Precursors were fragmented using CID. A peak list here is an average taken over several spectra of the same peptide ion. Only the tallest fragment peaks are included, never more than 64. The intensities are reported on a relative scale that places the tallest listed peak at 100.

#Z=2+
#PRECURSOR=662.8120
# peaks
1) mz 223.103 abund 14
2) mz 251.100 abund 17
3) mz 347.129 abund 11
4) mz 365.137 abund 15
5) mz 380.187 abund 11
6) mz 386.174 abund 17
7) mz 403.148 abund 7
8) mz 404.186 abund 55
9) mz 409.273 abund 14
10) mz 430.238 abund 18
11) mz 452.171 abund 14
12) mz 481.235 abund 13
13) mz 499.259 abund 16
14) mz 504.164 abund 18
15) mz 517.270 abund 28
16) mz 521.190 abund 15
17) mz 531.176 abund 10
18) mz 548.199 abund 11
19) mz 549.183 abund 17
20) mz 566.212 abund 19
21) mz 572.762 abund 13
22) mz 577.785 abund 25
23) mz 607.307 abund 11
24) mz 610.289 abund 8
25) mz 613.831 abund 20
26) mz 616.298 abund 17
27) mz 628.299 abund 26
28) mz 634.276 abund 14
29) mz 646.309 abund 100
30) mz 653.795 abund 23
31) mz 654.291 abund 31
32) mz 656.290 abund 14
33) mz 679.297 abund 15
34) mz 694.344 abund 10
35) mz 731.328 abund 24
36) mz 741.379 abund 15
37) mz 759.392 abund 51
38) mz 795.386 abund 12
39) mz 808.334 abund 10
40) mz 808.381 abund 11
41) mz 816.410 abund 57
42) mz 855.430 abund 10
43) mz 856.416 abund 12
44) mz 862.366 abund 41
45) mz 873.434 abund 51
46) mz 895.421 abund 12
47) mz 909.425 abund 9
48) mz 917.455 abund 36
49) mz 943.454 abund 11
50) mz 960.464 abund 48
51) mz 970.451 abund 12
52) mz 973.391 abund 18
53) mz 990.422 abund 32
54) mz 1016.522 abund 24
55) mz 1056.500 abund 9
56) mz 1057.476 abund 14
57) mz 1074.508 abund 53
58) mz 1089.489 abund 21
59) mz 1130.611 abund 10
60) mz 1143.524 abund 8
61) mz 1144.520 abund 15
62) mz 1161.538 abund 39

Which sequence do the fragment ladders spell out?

Precursor m/z 662.8120, charge 2+, neutral mass 1323.609 Da.

y series read C-terminus first; origin at water plus a proton (19.018):
y? 404.186: +385.168 = an unassigned stretch
y? 517.270: +113.084 = L/I
y? 646.309: +129.039 = E
y? 759.392: +113.083 = L/I
y? 873.434: +114.042 = N
y? 960.464: +87.030 = S
y? 1074.508: +114.044 = N
y? 1161.538: +87.030 = S
MH+ - last y ion: 163.08 = Y

The b series goes from the N-terminus, and its starting value is a proton (1.007):
b2 251.100: +250.093 = maybe C + F, or S + Y; order not shown
b3 365.137: +114.037 = N
b4 452.171: +87.034 = S
b5 566.212: +114.041 = N
b6 679.297: +113.085 = L/I
b7 808.334: +129.037 = E

The steps fix YSNSNLEL{385.168}, where a mass stands for residues that they leave open. L = Leu or Ile.

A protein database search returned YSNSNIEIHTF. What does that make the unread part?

HTF accounts for the 385.168 gap (calc. 385.175).
Peptide mass: 1323.610 Da (calculated).

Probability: 99%
Interpreted peaks:
a2: 223.103
b2: 251.100
b3-H2O: 347.129
b3: 365.137
int EIH: 380.187
y3-H2O: 386.174
int SNSN: 403.148
y3: 404.186
b4: 452.171
int EIHT: 481.235
y4-H2O: 499.259
y4: 517.270
b5-H2O: 548.199
b5-NH3: 549.183
b5: 566.212
y10-NH3²⁺: 572.762
y5-H2O: 628.299
y5: 646.309
precursor-H2O²⁺: 653.795
precursor-NH3²⁺: 654.291
b6: 679.297
y6-H2O: 741.379
y6: 759.392
b7: 808.334
y7-H2O: 855.430
y7: 873.434
y8: 960.464
y9-H2O: 1056.500
y9-NH3: 1057.476
y9: 1074.508
y10-H2O: 1143.524
y10-NH3: 1144.520
y10: 1161.538